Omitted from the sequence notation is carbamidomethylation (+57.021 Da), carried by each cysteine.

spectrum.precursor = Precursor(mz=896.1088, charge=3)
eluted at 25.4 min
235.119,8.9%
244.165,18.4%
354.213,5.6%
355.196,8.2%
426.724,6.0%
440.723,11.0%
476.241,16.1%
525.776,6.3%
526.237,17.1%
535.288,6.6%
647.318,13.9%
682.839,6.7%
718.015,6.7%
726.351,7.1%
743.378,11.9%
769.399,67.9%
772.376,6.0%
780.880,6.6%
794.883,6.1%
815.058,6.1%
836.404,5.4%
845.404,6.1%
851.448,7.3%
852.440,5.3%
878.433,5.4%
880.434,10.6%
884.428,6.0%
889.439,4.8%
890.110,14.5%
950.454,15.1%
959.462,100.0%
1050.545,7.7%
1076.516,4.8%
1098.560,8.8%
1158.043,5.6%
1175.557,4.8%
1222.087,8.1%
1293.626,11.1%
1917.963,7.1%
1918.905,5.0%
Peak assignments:
* 244.17 = y_2
* 535.29 = y_4
* 769.40 = y_6
* 884.43 = y_7
* 1098.56 = y_9
* 743.38 = b_8
* 880.43 = b_9
* 440.72 = b_9++
* 476.24 = b_10++
* 1050.55 = b_11
* 525.78 = b_11++
* 1293.63 = b_13
* 647.32 = b_13++
* 682.84 = b_14++
* 726.35 = b_15++
* 794.88 = b_16++
* 845.40 = b_17++
* 959.46 = b_19++
* 1076.52 = b_21++
* 1158.04 = b_22++
* 1222.09 = b_23++
* 354.21 = y_3-H2O
* 355.20 = y_3-NH3
* 836.40 = b_17-H2O++
* 950.45 = b_19-H2O++
* 852.44 = a_9
* 890.11 = p-H2O+++
* 235.12 = internal PH
Ranked matches:
  SGSRGQAVHAVQDASHTLDPHYQPK, 0.99
Elemental formula: C114H176N38O38
Backbone bonds with an ion: 14 of 24
Order taken from the database: S1-V8, Q12-D13, P20-H21, P24-K25

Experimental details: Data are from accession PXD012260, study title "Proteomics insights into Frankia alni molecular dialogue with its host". The material is from Frankia alni ACN14a. The sample: strain: ACN14a. The enzyme used for digestion was trypsin. Instrument for these spectra: Q Exactive.